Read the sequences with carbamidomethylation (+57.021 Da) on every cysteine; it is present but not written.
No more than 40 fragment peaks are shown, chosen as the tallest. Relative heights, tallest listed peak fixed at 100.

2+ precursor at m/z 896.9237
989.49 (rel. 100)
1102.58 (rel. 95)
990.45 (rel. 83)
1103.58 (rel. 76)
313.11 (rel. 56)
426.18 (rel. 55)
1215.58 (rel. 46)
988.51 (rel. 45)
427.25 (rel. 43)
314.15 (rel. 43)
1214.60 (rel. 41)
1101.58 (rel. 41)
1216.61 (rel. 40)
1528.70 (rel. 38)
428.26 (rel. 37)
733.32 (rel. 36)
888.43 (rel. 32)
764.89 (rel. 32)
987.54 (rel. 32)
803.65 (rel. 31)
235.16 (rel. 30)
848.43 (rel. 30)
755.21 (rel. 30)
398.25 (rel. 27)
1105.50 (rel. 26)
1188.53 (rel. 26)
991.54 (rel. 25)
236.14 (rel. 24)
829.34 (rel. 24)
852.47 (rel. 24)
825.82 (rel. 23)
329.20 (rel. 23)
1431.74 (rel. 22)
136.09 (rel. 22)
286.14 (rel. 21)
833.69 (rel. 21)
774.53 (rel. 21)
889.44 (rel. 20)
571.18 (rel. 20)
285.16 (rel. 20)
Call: LANELM[Oxidation]DAAN[Deamidated]ETGSAIR
Estimated probability: 80%
Matched peaks: 733.32 is y7, 848.43 is y8, 990.45 is y10, 991.54 is y10 isotope, 1105.50 is y11

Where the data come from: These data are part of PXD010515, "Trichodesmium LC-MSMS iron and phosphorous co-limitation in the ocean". Sample origin: Trichodesmium erythraeum IMS101. Experimental condition: strain: IMS101. Proteolysis was carried out with trypsin. Acquisition instrument: Orbitrap Fusion. Low-resolution MS/MS; allow 0.5 m/z on fragment masses.